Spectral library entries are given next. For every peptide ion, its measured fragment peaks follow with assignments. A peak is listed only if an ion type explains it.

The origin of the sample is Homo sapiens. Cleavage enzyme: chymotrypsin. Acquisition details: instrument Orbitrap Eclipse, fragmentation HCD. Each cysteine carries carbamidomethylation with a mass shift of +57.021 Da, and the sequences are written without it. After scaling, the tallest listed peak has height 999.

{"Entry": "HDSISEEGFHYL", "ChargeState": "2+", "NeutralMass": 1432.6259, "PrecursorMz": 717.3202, "productMz": [1002.416, 984.409, 981.437, 974.423, 855.345, 669.280, 570.744, 570.240, 435.198, 432.224, 340.124, 295.165, 253.093, 136.075, 120.080], "h": [672, 241, 210, 324, 261, 210, 303, 272, 141, 303, 165, 160, 999, 315, 264], "annotation": ["b9", "b9-H2O", "y8", "a9", "b8", "b6", "b10++ M+1", "b10++", "b4-H2O", "y3", "b3", "y2", "b2", "Imm-Y", "Imm-F"]}
Match probability: 99%

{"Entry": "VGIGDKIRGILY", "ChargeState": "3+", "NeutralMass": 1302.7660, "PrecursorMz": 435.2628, "productMz": [1034.596, 862.550, 734.456, 621.372, 602.856, 517.804, 505.315, 448.769, 295.166, 182.081, 157.097, 136.076, 129.102], "h": [853, 292, 299, 168, 473, 193, 140, 175, 225, 999, 183, 926, 281], "annotation": ["y9", "y7", "y6", "y5", "y11++", "y9++", "b10++", "b9++", "y2", "y1", "b2", "Imm-Y", "a2"]}
Match probability: 99%

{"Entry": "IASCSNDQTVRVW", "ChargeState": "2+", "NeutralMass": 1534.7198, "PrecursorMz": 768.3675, "productMz": [1422.642, 1351.605, 1334.587, 1333.595, 1264.572, 1247.551, 1232.569, 1104.544, 1087.521, 1086.531, 1017.512, 1000.490, 903.469, 788.443, 771.418, 660.385, 559.336, 460.268, 304.166, 272.161, 254.150, 248.070, 244.093, 220.075, 205.097, 185.129, 157.134, 133.043], "h": [365, 894, 75, 60, 376, 52, 64, 999, 119, 59, 480, 59, 401, 500, 129, 445, 268, 574, 103, 136, 56, 231, 77, 86, 124, 477, 351, 141], "annotation": ["y12", "y11", "y11-NH3", "y11-H2O", "y10", "y10-NH3", "b11", "y9", "y9-NH3", "y9-H2O", "y8", "y8-NH3", "y7", "y6", "y6-NH3", "y5", "y4", "y3", "y2", "b3", "b3-H2O", "int. SC", "int. DQ", "int. SC-CO", "y1", "b2", "a2", "Imm-C(cam)"]}
Match probability: 99%

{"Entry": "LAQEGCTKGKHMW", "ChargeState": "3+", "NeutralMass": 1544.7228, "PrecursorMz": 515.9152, "productMz": [1104.508, 716.828, 672.800, 672.307, 658.314, 553.258, 552.760, 336.138, 205.097, 185.128, 159.092, 157.133], "h": [330, 808, 920, 474, 420, 345, 305, 504, 361, 461, 308, 999], "annotation": ["y9", "y12++", "y11-NH3++", "y11-H2O++", "y5", "y9++ M+1", "y9++", "y2", "y1", "b2", "Imm-W", "a2"]}
Match probability: 99%